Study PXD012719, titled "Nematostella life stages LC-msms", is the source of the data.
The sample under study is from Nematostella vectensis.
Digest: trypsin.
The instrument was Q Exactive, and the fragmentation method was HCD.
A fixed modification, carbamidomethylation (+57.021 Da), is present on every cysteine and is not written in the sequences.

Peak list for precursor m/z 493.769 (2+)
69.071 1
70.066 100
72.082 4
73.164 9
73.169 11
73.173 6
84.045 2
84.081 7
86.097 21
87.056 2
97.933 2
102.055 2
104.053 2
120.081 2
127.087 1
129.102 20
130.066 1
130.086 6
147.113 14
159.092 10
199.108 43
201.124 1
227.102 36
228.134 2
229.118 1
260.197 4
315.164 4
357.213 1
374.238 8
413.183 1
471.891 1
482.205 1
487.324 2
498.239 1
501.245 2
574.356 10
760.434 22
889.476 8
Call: PEWSLNIK
Probability: 99%
Mods: none
Elemental formula: C46H71N11O13
Explained intensity: 89%
Cleavages seen: 7 of 7
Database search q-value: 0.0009
Source protein: Vitellogenin (NEMVEDRAFT_v1g205229, A7S177)
Neutral mass: 985.523 Da
Peptide ends: one end was not made by the enzyme
Residues whose order the peaks leave open: none
Peak identities: 70.066 -> P immonium, 84.045 -> E-H2O immonium, 84.081 -> K-NH3 immonium, 86.097 -> L/I immonium, 87.056 -> N immonium, 102.055 -> E immonium, 129.102 -> y1-H2O, 130.086 -> y1-NH3, 147.113 -> y1, 159.092 -> W immonium, 199.108 -> a2, 201.124 -> SL internal, 227.102 -> b2, 228.134 -> LN internal, 260.197 -> y2, 315.164 -> SLN internal, 357.213 -> y3-NH3, 374.238 -> y3, 413.183 -> b3, 482.205 -> b4-H2O, 487.324 -> y4, 501.245 -> WSLN internal, 574.356 -> y5, 760.434 -> y6, 889.476 -> y7